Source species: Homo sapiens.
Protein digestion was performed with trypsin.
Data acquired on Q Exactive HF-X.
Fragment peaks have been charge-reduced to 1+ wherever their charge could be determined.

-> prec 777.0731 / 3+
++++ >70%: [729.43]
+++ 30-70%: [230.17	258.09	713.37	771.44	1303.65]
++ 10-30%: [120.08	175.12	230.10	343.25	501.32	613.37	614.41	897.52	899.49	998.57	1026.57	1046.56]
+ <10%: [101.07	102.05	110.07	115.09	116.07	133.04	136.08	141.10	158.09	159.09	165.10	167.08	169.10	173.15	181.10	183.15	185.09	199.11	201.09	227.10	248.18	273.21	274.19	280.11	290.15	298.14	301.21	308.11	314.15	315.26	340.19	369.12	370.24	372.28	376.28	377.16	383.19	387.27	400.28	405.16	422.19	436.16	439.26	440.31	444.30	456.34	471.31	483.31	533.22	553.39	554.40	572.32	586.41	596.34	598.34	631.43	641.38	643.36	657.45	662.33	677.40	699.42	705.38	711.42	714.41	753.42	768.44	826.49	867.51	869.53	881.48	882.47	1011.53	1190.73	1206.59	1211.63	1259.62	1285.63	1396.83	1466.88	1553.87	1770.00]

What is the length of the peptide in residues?
Residue count: 19.

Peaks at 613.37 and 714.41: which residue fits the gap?
Gap 101.04: threonine (T), residue mass 101.05.

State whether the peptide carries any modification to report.
Yes (a TMT 6/10/11-plex tag on the N-terminus and carbamidomethylation on C10).

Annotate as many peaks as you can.
175.12: y1 +R | 274.19: y2 +V | 387.27: y3 +L | 613.37: y5 +PE | 714.41: y6 +T | 771.44: y7 +G | 899.49: y8 +Q | 1046.56: y9 +F | 1206.59: y10 +C[Carbamidomethyl] | 1303.65: y11 +P | 343.25: b1 +[TMT6plex]-I | 444.30: b2 +T | 501.32: b3 +G | 614.41: b4 +L | 729.43: b5 +D | 826.49: b6 +P | 897.52: b7 +A | 1026.57: b8 +E | 158.09: y1-NH3 | 370.24: y3-NH3 | 596.34: y5-NH3 | 753.42: y7-H2O | 881.48: y8-H2O | 882.47: y8-NH3 | 1285.63: y11-H2O | 483.31: b3-H2O | 711.42: b5-H2O | 315.26: a1 | 586.41: a4 | 869.53: a7 | 998.57: a8 | 141.10: internal PA-CO | 169.10: internal PA | 181.10: internal TP-H2O | 199.11: internal TP | 201.09: internal AE | 227.10: internal EP | 230.10: internal PC[Carbamidomethyl]-CO | 258.09: internal PC[Carbamidomethyl] | 280.11: internal C[Carbamidomethyl]F-CO | 298.14: internal PAE | 308.11: internal C[Carbamidomethyl]F | 340.19: internal PEL | 383.19: internal GLDP | 405.16: internal PC[Carbamidomethyl]F | 436.16: internal C[Carbamidomethyl]FQ | 439.26: internal PELV | 533.22: internal PC[Carbamidomethyl]FQ | 101.07: Imm-Q | 102.05: Imm-E | 120.08: Imm-F | 133.04: Imm-C(cam) | 230.17: tag ion

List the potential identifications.
[TMT6plex]-ITGLDPAEPC[Carbamidomethyl]FQGTPELVR - very high, 99%

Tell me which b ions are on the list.
b1, b2, b3, b4, b5, b6, b7 and b8.

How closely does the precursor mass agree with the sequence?
Since the calculated m/z is 777.0735, the error works out to -0.5 ppm.

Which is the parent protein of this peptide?
Pancreatic triacylglycerol lipase (PNLIP, P16233), residues 189 to 207.